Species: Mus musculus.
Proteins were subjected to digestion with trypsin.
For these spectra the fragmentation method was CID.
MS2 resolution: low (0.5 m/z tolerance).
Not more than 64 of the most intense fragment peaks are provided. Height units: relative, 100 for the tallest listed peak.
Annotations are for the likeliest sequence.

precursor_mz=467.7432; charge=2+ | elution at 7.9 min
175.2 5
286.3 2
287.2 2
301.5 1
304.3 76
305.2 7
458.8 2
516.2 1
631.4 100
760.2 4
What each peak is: y1+ (175.2) | y2+ (304.3) | b4+ (516.2) | b5+ (631.4) | b6+ (760.2) | y2-H2O+ (286.3) | precursor-H2O++ (458.8)
Best candidate: [+229.1629]-ASGADER, probability 98%
Chemical formula: C34[13C]4H64N11[15N]O15; Calculated monoisotopic mass: 933.4719 Da; Explained intensity: 95%; Cleavages seen: 3 of 6; Protein match: Microtubule-associated protein 6 (Map6, Q7TSJ2); Neutral mass: 933.472 Da; Order not shown by the fragments: A1-A4